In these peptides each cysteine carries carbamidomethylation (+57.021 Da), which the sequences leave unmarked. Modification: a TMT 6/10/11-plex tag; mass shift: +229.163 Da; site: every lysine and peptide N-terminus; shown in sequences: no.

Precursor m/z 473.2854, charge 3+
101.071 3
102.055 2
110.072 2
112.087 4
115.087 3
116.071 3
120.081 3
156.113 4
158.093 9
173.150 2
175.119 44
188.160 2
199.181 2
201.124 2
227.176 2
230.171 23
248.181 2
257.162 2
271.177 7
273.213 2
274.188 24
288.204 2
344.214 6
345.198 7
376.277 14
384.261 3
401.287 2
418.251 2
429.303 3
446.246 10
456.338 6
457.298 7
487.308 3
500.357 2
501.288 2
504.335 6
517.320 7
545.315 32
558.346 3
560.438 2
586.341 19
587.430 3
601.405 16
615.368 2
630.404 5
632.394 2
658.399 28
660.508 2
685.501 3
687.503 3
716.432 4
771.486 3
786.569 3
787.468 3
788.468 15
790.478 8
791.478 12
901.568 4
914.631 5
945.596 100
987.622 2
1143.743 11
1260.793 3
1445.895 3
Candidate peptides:
1. NLEISQQK (0.90)
Elemental formula: C56[13C]8H110N14[15N]2O19
Monoisotopic mass: 1416.8342 Da
Matched intensity: 18%
Bonds covered: 6 of 7
Interpreted peaks: immonium Q at 101.071 | immonium E at 102.055 | whole tag at 230.171 | b1+ at 344.214 | y1+ at 376.277 | a2+ at 429.303 | b2+ at 457.298 | y2-NH3+ at 487.308 | y2+ at 504.335 | a3+ at 558.346 | b3+ at 586.341 | y3-NH3+ at 615.368 | y3+ at 632.394

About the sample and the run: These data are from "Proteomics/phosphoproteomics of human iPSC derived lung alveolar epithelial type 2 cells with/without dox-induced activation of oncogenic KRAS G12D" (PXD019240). Taxon: Homo sapiens. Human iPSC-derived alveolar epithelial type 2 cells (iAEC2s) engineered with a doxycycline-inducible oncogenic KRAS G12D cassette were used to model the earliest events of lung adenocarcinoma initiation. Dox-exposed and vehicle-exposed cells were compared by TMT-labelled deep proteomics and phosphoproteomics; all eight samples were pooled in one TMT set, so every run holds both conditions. Sample details: strain: iPSC line with NKX2-1 GFP and SFTPC tdTomato reporters; material: iPSC-derived alveolar epithelial type 2 cells; genotype: doxycycline-inducible KRAS G12D in AAVS1; extract: whole proteome; tmt mix: doxycycline vs vehicle. enzyme=trypsin. Which instrument? Q Exactive HF-X. Note that fragments of known charge are reported as if singly charged.